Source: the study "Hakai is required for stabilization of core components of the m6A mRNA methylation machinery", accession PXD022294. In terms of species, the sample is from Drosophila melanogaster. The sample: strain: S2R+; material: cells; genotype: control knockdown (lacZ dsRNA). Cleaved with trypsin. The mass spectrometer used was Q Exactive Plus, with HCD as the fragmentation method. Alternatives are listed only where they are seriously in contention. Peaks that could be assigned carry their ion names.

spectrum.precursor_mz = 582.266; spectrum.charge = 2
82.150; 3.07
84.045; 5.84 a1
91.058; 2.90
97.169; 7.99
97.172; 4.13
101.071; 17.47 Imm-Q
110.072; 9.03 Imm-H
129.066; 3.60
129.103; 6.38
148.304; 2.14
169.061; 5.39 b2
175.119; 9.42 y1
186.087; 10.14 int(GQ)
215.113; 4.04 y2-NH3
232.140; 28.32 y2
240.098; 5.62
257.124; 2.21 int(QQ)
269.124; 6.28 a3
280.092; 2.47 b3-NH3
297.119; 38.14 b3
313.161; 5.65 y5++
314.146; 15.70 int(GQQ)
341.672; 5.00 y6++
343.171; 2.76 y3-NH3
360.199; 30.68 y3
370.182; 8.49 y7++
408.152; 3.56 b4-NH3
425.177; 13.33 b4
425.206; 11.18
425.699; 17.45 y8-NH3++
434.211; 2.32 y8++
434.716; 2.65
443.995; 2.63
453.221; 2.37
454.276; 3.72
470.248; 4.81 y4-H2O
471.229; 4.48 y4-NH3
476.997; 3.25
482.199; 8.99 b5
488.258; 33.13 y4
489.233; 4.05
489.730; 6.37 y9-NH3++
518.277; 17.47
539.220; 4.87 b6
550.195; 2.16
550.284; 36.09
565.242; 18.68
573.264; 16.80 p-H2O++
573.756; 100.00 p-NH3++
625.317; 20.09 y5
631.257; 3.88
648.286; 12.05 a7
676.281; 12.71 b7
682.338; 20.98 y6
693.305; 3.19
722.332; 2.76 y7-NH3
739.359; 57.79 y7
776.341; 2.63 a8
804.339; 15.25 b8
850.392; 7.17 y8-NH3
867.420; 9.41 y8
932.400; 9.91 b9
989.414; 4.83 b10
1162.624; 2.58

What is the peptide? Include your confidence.
[Gln->pyro-Glu]-QGQQGGHQQGR
Confidence: 0.99

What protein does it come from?
Protein argonaute-2 (AGO2, Q9VUQ5), residues 116 to 126.

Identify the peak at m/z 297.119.
The ion b3 gives the peak at m/z 297.119; it corresponds to the first 3 residues (QGQ), charge 1+.

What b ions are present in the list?
b2, b3, b4, b5, b6, b7, b8, b9 and b10.

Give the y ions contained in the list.
y1, y2, y3, y4, y5, y6, y7 and y8.